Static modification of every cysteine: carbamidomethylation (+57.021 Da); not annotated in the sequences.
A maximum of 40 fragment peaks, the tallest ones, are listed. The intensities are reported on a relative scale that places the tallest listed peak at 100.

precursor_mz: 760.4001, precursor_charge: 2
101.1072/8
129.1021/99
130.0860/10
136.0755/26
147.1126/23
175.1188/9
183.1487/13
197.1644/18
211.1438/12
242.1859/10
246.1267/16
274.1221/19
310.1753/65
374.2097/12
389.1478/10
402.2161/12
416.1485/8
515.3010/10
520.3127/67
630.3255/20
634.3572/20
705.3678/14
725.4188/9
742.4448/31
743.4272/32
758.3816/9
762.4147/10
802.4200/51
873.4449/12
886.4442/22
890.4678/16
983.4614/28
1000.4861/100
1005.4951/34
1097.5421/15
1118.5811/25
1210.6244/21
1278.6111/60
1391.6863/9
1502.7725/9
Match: KICLDQQNPLYK
Match confidence: very strong
Modifications: only the fixed ones; Calculated mass: 1518.7864 Da; Explained intensity: 82%; Residues the ladder does not order: none
Ions assigned: 101.11 a1, 129.10 y1-H2O, 130.09 y1-NH3, 136.08 immonium Y, 147.11 y1, 183.15 int. PL-CO, 211.14 int. PL, 242.19 b2, 246.13 int. IC-CO, 274.12 int. IC, 310.18 y2, 374.21 int. PLY, 389.15 int. CLD, 402.22 b3, 515.30 b4, 520.31 y4, 630.33 b5, 634.36 y5, 758.38 b6, 762.41 y6, 873.44 y7-NH3, 886.44 b7, 890.47 y7, 983.46 b8-NH3, 1000.49 b8, 1005.50 y8, 1097.54 b9, 1118.58 y9, 1210.62 b10, 1278.61 y10, 1391.69 y11

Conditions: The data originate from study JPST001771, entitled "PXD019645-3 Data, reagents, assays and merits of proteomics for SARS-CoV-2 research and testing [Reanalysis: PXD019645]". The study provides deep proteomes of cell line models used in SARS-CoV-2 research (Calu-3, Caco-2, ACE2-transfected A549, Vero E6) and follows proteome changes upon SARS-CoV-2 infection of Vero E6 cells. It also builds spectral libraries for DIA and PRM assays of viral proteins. enzyme=trypsin. Run on Orbitrap Fusion Lumos.